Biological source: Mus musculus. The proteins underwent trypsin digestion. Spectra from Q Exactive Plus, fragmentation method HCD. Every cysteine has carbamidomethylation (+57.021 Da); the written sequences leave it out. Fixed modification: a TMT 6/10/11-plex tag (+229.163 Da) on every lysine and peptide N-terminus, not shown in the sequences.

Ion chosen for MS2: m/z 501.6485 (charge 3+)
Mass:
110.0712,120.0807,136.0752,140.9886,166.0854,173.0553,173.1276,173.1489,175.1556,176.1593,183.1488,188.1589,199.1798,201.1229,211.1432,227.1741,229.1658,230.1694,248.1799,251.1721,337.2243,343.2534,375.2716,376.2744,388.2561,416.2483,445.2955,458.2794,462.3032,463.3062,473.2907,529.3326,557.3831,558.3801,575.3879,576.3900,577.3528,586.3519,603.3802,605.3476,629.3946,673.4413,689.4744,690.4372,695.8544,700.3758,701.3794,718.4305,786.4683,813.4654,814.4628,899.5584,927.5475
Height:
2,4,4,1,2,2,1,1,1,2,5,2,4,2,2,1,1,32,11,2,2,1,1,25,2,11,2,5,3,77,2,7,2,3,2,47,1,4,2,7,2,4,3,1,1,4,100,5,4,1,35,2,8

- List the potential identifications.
  WLGDLILSK
Conf.: 0.99

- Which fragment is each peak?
  173.0553 [GD internal]; 173.1276 [LS-CO internal]; 199.1798 [LI-CO internal]; 201.1229 [LS internal]; 227.1741 [LI internal]; 230.1694 [intact tag]; 376.2744 [y(1)]; 388.2561 [a(1)]; 416.2483 [b(1)]; 445.2955 [y(2)-H2O]; 463.3062 [y(2)]; 529.3326 [b(2)]; 558.3801 [y(3)-H2O]; 576.3900 [y(3)]; 586.3519 [b(3)]; 689.4744 [y(4)]; 701.3794 [b(4)]; 786.4683 [a(5)]; 814.4628 [b(5)]; 899.5584 [a(6)]; 927.5475 [b(6)]

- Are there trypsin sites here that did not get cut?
  No, none.

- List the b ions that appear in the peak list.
  b1, b2, b3, b4, b5 and b6.